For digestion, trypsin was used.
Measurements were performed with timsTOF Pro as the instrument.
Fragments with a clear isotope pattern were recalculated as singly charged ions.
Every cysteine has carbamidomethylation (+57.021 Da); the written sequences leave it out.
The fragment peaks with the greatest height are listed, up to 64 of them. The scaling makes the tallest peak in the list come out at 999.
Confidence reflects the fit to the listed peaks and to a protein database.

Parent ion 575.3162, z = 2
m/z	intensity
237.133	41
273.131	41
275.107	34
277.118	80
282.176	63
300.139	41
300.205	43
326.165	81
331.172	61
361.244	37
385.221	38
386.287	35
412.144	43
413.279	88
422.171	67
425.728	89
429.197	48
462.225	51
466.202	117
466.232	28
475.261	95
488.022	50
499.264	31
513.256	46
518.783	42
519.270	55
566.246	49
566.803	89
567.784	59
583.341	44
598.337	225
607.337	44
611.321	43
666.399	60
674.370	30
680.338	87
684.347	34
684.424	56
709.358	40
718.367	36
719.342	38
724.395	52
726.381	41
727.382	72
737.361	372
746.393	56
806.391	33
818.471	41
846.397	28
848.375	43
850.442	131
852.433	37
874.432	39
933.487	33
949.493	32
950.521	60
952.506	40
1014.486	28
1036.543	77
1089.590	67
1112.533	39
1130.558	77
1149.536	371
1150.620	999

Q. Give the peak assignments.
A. 466.202 [y4], 680.338 [y5 +K[hydroxyisobutyryl]], 737.361 [y6 +G], 850.442 [y7 +L], 425.728 [y7(2+)], 475.261 [y8(2+) +V], 1036.543 [y9 +S], 518.783 [y9(2+)], 413.279 [b4], 684.424 [b6 +GK[hydroxyisobutyryl]], 719.342 [y6-H2O], 282.176 [b3-H2O], 566.803 [precursor-NH3(2+)]

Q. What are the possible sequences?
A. ISVLGK[hydroxyisobutyryl]GSM[Oxidation]R 85%

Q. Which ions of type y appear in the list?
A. y4, y5, y6, y7, y8 and y9.

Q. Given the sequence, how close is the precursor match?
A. Compared with the calculated m/z (575.3184), the error amounts to -3.9 ppm.